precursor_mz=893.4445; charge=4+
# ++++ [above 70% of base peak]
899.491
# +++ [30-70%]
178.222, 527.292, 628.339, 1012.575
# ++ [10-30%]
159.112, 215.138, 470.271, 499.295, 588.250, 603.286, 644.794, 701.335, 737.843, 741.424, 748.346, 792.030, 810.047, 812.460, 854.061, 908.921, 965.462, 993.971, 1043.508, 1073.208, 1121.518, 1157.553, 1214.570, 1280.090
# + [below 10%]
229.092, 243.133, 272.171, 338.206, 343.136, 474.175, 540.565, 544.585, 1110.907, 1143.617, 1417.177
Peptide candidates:
  SVPASQMSHHNANLIGGDIGVGGNNMISALTGPTPR	90%
Formula: C149H244N48O50S2
Monoisotopic mass: 3569.7467 Da
Mass error: +0.6 ppm
Matched intensity: 69%
Backbone bonds with an ion: 15 of 35
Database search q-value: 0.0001
From protein: P49 protein (MSMEG_2377, A0QUY1)
Location: 390-425
Protein's organism: Mycolicibacterium smegmatis
Precursor neutral mass: 3569.749 Da
Annotation:
m/z 159.11: a(2)
m/z 215.14: int LT
m/z 229.09: int NN
m/z 272.17: y(2)
m/z 343.14: int GGNN
m/z 470.27: y(4)
m/z 527.29: y(5)
m/z 628.34: y(6)
m/z 737.84: b(14)²⁺
m/z 741.42: y(7)
m/z 810.05: b(25)³⁺
m/z 812.46: y(8)
m/z 899.49: y(9)
m/z 908.92: b(18)²⁺
m/z 965.46: b(19)²⁺
m/z 993.97: b(20)²⁺
m/z 1012.58: y(10)
m/z 1043.51: b(21)²⁺
m/z 1143.62: y(11)
m/z 1157.55: b(24)²⁺
m/z 1214.57: b(25)²⁺
m/z 1280.09: b(26)²⁺

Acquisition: The sample was prepared from Mycolicibacterium smegmatis. Sample conditions: material: cells; genotype: ApeB-FLAG; treatment: anhydrotetracycline induction; dose: 10 ng/mL anhydrotetracycline; time: stationary phase (24 h); medium: Middlebrook 7H9 with 0.2% glycerol and 0.05% Tween 80; extract: anti-FLAG immunoprecipitation eluate. enzyme=trypsin. Instrument used: Orbitrap Fusion Lumos. Fragmentation used: HCD.